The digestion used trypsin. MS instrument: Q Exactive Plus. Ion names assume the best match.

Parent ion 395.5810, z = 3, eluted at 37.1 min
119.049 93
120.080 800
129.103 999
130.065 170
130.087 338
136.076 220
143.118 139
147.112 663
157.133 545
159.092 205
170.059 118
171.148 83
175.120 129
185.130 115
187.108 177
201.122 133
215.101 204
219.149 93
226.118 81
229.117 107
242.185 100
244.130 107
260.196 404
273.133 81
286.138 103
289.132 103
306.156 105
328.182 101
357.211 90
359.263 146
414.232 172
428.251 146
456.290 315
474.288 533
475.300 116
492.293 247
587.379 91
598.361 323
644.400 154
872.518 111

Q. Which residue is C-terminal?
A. Lysine, i.e. K.

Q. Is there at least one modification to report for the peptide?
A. The answer is no.

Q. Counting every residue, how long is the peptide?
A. Peptide length = 11 residues.

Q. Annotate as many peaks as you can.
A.
- 129.103: y1-H2O+
- 130.087: y1-NH3+
- 147.112: y1+
- 157.133: a2+
- 185.130: b2+
- 201.122: int(DL-CO)
- 229.117: int(DL)
- 242.185: y2-H2O+
- 244.130: int(KD)
- 260.196: y2+
- 286.138: int(DLG)
- 359.263: y3+
- 428.251: b4+
- 456.290: y4-H2O+
- 474.288: y4+
- 492.293: y9-NH3++
- 587.379: y5+
- 598.361: b6+
- 644.400: y6+
- 872.518: y8+

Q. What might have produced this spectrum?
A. ALKDLGLDVIK (prob. 0.99)

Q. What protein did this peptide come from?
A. ACT domain-containing protein ACR12 (ACR12, Q9LZ23), residues 127 to 137 (shared; other genes: 2).

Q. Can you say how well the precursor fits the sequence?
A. The calculated m/z comes out at 395.5798, for an error of +3.0 ppm.

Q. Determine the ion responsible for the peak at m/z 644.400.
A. The ion y6+ accounts for m/z 644.400: the last 6 residues (GLDVIK), charge 1+.

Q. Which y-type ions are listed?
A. y1, y2, y3, y4, y5, y6 and y8.